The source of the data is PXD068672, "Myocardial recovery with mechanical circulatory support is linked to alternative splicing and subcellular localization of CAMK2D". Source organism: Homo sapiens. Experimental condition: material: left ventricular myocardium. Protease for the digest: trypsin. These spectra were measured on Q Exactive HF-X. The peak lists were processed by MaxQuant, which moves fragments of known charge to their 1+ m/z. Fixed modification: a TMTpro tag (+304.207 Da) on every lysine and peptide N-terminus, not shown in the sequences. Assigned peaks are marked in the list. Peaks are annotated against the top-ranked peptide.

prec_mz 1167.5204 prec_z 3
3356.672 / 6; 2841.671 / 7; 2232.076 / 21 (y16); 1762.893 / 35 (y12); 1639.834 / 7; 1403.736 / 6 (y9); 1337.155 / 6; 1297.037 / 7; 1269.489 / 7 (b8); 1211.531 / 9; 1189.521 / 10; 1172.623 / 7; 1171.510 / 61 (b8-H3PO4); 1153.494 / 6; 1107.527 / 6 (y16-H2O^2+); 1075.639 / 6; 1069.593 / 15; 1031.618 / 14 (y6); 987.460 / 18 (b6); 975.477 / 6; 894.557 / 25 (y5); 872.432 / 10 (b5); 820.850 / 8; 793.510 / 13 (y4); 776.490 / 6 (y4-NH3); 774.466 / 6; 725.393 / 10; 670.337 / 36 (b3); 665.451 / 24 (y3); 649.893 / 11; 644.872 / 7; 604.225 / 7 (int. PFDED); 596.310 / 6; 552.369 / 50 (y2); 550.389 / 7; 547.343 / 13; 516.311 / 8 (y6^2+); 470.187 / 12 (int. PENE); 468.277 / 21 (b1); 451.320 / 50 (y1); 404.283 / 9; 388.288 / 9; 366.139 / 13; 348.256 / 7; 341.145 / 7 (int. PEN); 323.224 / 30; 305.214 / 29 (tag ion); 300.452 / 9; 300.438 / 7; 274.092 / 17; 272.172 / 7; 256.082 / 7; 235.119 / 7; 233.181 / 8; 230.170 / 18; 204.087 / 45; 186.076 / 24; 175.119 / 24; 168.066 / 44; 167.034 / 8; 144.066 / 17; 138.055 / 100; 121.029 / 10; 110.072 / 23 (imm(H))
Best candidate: YSDTTDS[+79.9663]DPENEPFDEDQHTQITK
Reliability: 99%
Modified residues: phosphorylation on S7; Mass error: -1.2 ppm; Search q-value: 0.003; Protein match: Phosphatidylinositol 3,4,5-trisphosphate 3-phosphatase and dual-specificity protein phosphatase PTEN (PTEN, P60484); Position in protein: 379-402; Precursor neutral mass: 3499.539 Da; Order taken from the database: S2-D3, S7-D8, P9-E12, P13-D15, E16-Q18